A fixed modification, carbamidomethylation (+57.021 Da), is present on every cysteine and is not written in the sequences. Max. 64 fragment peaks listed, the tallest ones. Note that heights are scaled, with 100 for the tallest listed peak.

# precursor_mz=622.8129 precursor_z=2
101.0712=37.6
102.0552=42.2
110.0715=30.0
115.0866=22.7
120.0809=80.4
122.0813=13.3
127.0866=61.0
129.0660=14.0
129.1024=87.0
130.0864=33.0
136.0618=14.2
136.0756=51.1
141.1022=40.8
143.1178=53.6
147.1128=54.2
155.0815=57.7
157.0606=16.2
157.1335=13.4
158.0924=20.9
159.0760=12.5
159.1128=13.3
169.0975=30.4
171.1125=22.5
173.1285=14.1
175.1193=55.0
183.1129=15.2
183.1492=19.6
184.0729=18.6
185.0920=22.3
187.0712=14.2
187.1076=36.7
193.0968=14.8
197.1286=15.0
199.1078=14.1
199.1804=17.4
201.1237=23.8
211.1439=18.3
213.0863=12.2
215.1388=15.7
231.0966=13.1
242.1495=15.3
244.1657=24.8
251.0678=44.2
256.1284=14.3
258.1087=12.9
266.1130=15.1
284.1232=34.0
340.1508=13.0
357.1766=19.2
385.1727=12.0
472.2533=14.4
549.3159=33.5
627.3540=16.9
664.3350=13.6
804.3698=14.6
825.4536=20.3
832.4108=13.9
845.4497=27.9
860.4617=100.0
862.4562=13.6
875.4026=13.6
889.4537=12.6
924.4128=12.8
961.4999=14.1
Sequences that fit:
  GPETPVDGGFLR: fairly confident
Modified residues: none
Formula: C55H85N15O18
Theoretical neutral mass: 1243.6197 Da
Precursor mass error: -6.8 ppm
Intensity explained: 35%
Cleavages seen: 6 of 11
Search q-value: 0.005
Organism: Chlorella vulgaris
Precursor neutral mass: 1243.611 Da
Explained peaks:
175.1193 y1
549.3159 y5
664.3350 y6
860.4617 y8
961.4999 y9
155.0815 b2
284.1232 b3
385.1727 b4
158.0924 y1-17
472.2533 y9-18(2+)
266.1130 b3-18
127.0866 a2
256.1284 a3
357.1766 a4
102.0552 imm(E)
120.0809 imm(F)

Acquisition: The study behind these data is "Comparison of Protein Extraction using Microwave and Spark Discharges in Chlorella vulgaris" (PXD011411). The material is from Chlorella vulgaris. Experimental condition: material: whole cells; treatment: spark discharge; extract: pellet; time: directly processed. enzyme=trypsin. Instrument: Q Exactive, HCD.